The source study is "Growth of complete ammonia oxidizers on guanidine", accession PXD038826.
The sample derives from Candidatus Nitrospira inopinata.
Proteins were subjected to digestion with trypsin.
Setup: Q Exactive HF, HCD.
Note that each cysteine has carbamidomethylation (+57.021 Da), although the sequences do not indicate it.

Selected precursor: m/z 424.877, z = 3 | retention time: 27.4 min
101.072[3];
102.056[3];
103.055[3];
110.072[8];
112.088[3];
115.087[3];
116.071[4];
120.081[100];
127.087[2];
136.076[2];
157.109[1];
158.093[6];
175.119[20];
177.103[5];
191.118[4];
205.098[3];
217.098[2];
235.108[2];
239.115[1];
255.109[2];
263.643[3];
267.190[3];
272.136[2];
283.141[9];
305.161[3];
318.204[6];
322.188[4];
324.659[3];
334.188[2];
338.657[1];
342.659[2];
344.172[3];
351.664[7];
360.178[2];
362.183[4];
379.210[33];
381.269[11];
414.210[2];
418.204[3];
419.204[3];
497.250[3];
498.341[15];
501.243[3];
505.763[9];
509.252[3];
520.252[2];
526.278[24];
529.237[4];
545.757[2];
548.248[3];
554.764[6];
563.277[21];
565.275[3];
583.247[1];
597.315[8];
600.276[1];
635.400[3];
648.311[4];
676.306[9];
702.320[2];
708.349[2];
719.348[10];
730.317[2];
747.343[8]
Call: FDREQAFGFR
Match probability: 99%
Could also be: none found
Modifications: none
Formula: C58H81N17O16
Calculated monoisotopic mass: 1271.6047 Da
Bond coverage: 9 of 9
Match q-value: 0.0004
Source protein: Urease subunit beta (ureB, A0A0S4KYM1)
Taxon: Candidatus Nitrospira
Precursor neutral mass: 1271.609 Da
Residues the ladder does not order: none
Explained peaks: 120.081 is Imm-F; 379.210 is y3; 526.278 is y4; 563.277 is y9 2+; 175.119 is y1; 719.348 is a6; 505.763 is y8 2+; 676.306 is b5; 597.315 is y5; 747.343 is b6; 554.764 is y9-NH3 2+; 158.093 is y1-NH3; 177.103 is FG-CO internal; 362.183 is y3-NH3; 529.237 is DREQ internal; 322.188 is y2; 648.311 is a5; 305.161 is y2-NH3; 548.248 is b4; 419.204 is b3; 205.098 is FG internal; 112.088 is Imm-R-NH3; 497.250 is y8-NH3 2+; 102.056 is Imm-E; 263.643 is y4 2+; 101.072 is Imm-Q; 509.252 is y4-NH3; 730.317 is b6-NH3; 520.252 is a4; 708.349 is y6-NH3; 414.210 is REQ internal; 272.136 is DR internal; 235.108 is a2; 157.109 is y1-H2O; 338.657 is b5 2+